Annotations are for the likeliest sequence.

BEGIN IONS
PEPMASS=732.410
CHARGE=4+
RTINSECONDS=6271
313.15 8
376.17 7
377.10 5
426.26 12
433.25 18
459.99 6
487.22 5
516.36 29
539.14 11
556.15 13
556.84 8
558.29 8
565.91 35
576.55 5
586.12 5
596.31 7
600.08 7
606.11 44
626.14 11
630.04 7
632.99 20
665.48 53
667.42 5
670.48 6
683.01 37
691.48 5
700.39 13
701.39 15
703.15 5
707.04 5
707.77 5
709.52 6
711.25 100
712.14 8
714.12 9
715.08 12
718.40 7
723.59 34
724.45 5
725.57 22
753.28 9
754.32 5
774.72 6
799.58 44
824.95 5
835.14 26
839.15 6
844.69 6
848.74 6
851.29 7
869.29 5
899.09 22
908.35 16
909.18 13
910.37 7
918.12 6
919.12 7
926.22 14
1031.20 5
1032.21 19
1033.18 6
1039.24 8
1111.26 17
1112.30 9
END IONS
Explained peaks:
- 376.17: y1
- 516.36: b7²⁺
- 565.91: b8²⁺
- 606.11: y3
- 630.04: b9²⁺
- 632.99: y12³⁺
- 665.48: b10²⁺
- 753.28: y4
- 754.32: y4 M+1
- 799.58: y9²⁺
- 835.14: y10²⁺
- 899.09: y11²⁺
- 908.35: b12²⁺
Best match: [TMT6plex]-DLFDVVIVQAEK[TMT6plex]PNFFN[Deamidated]DK[TMT6plex], fairly confident
Modified residues: a TMT 6/10/11-plex tag on the N-terminus, a TMT 6/10/11-plex tag on K12, deamidation on N17 and a TMT 6/10/11-plex tag on K19
Elemental formula: C128[13C]12H215N26[15N]3O38
Calculated mass: 2925.6096 Da
Cleavages seen: 8 of 18
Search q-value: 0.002

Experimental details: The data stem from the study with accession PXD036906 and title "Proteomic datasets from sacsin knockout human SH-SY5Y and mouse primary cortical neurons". Organism of origin: Mus musculus. Proteins were digested with trypsin. For these spectra the fragmentation method was CID. Expect fragment mass errors of up to 0.5 m/z.